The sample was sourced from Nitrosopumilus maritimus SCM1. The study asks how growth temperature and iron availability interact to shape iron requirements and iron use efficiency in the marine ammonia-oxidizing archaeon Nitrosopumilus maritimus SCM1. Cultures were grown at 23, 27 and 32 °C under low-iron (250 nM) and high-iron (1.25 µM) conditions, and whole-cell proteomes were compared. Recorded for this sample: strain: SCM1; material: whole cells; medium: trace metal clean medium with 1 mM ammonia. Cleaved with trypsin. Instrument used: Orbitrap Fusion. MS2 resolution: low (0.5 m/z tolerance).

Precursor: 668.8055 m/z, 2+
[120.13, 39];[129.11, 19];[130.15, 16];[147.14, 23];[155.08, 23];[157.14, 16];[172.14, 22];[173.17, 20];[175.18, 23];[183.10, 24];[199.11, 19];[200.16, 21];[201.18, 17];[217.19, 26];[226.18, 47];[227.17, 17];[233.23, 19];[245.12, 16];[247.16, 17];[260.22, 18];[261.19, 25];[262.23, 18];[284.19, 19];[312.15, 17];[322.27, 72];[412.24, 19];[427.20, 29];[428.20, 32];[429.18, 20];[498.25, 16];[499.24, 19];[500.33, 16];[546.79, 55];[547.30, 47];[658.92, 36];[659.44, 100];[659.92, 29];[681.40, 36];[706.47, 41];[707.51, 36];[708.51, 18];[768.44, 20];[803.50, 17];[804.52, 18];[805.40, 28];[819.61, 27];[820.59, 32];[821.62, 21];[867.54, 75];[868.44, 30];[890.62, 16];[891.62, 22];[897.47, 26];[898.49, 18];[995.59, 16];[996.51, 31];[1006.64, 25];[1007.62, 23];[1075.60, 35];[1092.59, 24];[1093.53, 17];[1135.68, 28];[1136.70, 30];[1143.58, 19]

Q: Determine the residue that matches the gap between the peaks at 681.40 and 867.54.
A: Gap 186.14: tryptophan (W), residue mass 186.08.

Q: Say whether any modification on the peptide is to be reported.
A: No reportable modification.

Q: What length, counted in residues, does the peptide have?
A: 10 residues.

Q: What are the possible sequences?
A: DEPQWMLDFR
Conf.: almost certain, 99%

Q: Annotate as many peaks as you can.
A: 120.13 (imm(F)), 157.14 (y1-H2O), 175.18 (y1), 217.19 (a2), 245.12 (b2), 322.27 (y2), 546.79 (y8²⁺), 659.44 (precursor-H2O²⁺), 681.40 (y5), 867.54 (y6), 868.44 (y6 13C), 995.59 (y7), 1092.59 (y8), 1093.53 (y8 13C)